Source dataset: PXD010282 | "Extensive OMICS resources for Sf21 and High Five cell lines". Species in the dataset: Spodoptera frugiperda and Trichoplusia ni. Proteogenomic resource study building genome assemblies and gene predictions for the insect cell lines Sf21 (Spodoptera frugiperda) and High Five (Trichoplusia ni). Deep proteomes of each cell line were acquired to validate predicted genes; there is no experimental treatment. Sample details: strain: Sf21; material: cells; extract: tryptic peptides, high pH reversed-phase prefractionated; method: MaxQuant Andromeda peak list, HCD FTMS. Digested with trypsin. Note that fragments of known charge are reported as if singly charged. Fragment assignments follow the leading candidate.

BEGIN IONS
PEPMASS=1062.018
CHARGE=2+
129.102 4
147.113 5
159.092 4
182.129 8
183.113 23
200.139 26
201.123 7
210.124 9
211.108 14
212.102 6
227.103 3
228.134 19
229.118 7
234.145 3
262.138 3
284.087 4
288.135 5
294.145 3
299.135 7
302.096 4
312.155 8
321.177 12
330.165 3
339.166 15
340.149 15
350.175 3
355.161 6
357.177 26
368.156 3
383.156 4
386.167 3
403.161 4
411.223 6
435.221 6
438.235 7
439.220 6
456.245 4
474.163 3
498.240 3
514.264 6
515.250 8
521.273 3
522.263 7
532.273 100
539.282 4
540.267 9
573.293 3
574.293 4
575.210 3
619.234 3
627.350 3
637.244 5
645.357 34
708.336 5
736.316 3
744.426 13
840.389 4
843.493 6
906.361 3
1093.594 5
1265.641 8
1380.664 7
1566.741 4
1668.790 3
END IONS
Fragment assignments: y(1) +K 147.11, y(2) +S 234.15, y(3) +S 321.18, y(4) +N 435.22, y(5) +P 532.27, y(6) +L 645.36, y(7) +V 744.43, y(8) +V 843.49, y(10) +SY 1093.59, y(12) +GD 1265.64, y(13) +D 1380.66, y(14) +W 1566.74, b(2) +QV 228.13, b(3) +E 357.18, b(4) +V 456.25, y(1)-H2O 129.10, y(5)-H2O 514.26, y(5)-NH3 515.25, y(6)-H2O 627.35, b(2)-H2O 210.12, b(2)-NH3 211.11, b(3)-H2O 339.17, b(3)-NH3 340.15, b(4)-H2O 438.24, b(4)-NH3 439.22, b(5)-H2O 539.28, b(5)-NH3 540.27, b(7)-H2O 840.39, a(2) 200.14, VT-H2O internal 183.11, VT internal 201.12, PN internal 212.10, VE internal 229.12, TW internal 288.14, PNS internal 299.14, EVT-H2O internal 312.16, EVT internal 330.17, SYV internal 350.18, PNSS internal 386.17, TWD internal 403.16, WDGD internal 474.16, Imm-W 159.09
Assignment: QVEVTWDGDSYVVLPNSSK [99%]
Modifications: none | Molecular formula: C94H143N23O33 | Calculated monoisotopic mass: 2122.0219 Da | Intensity explained: 84% | Cleavages seen: 15 of 18 | Precursor neutral mass: 2122.021 Da | Order taken from the database: Q1-V2, G8-D9, S10-Y11